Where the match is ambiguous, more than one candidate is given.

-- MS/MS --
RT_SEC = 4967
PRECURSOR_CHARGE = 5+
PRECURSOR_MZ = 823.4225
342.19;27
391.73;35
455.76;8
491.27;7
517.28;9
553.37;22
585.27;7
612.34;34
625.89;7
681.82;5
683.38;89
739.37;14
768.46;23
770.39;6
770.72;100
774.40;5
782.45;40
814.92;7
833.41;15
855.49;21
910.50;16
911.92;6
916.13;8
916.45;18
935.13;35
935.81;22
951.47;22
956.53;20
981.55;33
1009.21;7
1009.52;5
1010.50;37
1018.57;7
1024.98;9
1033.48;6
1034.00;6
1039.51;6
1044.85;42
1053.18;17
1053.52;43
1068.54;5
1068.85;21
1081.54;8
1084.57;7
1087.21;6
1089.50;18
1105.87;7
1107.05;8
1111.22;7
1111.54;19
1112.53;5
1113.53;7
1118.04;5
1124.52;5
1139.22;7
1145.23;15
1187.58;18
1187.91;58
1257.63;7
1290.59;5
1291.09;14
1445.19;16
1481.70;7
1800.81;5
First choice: RQVVEAVQAPVQERPEAEEERDSLGPEQTSSQPLVPK (highly likely)
Theoretical neutral mass: 4112.0774 Da; Precursor mass error: -0.3 ppm; Share of listed intensity explained: 61%; Cleavages seen: 14 of 36; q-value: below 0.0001; Measured neutral mass: 4112.076 Da; Order taken from the database: R1-E5, P10-A17, E18-L24, P26-E27, S31-Q32, P33-L34, V35-K37
Annotation:
- b6, 683.38
- b32+++ 13C, 1187.91
- b28+++ 13C, 1053.52
- y28+++, 1044.85
- b7, 782.45
- b27+++, 1010.50
- b25+++, 935.13
- b7++, 391.73
- b5, 612.34
- b9, 981.55
- b6++, 342.19
- y7, 768.46
- y5, 553.37
- y8, 855.49
- y9, 956.53
- b32+++, 1187.58
- b24+++ 13C, 916.45
- b28+++, 1053.18
- b8, 910.50
- y16-NH3++, 833.41
- b24+++, 916.13
- b8++, 455.76
- y20++, 1113.53
- b9++, 491.27
- y30+++, 1111.22
- b34+++, 1257.63
- y29+++, 1068.54

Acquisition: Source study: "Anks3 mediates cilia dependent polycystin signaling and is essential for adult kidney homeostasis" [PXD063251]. Species of origin: Mus musculus. Recorded for this sample: strain: Pkd1 flox/flox; Pax8rtTA; TetOCre; material: primary kidney cell culture; extract: anti-Anks3 immunoprecipitate, 75 kDa gel band. Protein digestion was performed with trypsin. Instrument used: Q Exactive Plus.